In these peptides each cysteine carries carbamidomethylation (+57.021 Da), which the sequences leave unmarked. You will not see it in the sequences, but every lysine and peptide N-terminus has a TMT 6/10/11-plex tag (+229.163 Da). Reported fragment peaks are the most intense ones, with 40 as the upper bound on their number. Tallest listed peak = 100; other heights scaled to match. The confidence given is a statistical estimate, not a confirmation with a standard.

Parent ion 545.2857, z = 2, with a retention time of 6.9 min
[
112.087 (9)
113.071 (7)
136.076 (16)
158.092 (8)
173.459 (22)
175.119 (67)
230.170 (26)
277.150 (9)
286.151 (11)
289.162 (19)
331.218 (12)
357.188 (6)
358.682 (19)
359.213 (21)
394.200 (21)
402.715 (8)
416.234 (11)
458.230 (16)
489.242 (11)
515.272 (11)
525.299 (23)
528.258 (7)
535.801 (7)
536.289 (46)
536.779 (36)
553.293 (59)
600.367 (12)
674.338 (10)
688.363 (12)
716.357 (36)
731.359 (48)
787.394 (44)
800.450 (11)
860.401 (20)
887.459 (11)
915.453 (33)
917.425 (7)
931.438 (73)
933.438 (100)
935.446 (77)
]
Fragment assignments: 175.119 y1; 674.338 y5; 731.359 y6; 359.213 b1; 416.234 b2; 553.293 b3; 716.357 b4; 358.682 b4++; 787.394 b5; 394.200 b5++; 915.453 b6; 458.230 b6++; 158.092 y1-NH3; 286.151 y2-NH3; 357.188 y3-NH3; 331.218 a1; 525.299 a3; 688.363 a4; 887.459 a6; 112.087 R-NH3 immonium; 136.076 Y immonium; 230.170 cleaved tag
Interpretation: EGHYAQR, 99%
Modifications: only the fixed ones
Elemental formula: C44[13C]4H73N14[15N]O14
Calculated mass: 1088.5566 Da
Error: +0.2 ppm
Intensity explained: 52%
Cleavages seen: 6 of 6
Observed mass: 1088.557 Da

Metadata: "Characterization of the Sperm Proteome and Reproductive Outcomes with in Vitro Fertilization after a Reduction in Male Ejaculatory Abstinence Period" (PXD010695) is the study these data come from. Material from Homo sapiens was analysed. Sample conditions: material: sperm from semen; clinical group: normal. Protease used: trypsin. Acquisition details: instrument Orbitrap Fusion, fragmentation HCD.